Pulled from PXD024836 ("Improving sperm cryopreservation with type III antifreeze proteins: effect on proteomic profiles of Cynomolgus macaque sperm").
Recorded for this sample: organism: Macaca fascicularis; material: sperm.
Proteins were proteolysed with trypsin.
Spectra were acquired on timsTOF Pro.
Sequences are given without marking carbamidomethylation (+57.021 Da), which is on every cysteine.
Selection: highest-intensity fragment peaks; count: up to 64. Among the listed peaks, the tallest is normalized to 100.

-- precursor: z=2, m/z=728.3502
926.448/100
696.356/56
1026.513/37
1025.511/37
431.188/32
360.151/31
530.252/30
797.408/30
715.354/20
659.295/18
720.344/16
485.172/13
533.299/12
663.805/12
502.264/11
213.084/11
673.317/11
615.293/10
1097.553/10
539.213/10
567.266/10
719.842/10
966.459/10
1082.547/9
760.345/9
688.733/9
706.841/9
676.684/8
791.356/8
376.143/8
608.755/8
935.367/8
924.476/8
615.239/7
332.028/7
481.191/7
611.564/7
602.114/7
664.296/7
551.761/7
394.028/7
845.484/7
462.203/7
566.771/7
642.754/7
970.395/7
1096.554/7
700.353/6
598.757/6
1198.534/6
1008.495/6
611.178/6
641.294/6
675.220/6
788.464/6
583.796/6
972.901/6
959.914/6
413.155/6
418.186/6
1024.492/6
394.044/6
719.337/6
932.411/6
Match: PDFAVETYSAISR
Estimated probability: 0.99
Other possibilities: nothing close
Chemical formula: C65H98N16O22 | Calculated monoisotopic mass: 1454.7042 Da | Error: -12.6 ppm | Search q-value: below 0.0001 | Precursor neutral mass: 1454.686 Da | Order not shown by the fragments: P1-D2, S9-R13
Interpreted peaks:
b2: 213.084
b3: 360.151
b4: 431.188
internal ETYS: 481.191
b5: 530.252
y5: 533.299
b6-H2O: 641.294
b6: 659.295
y6: 696.356
p-H2O++: 719.337
p-NH3++: 719.842
p-NH3++ M+1: 720.344
b7: 760.345
y7: 797.408
y8: 926.448
y9-NH3: 1008.495
y9: 1025.511
y9 M+1: 1026.513
y10: 1096.554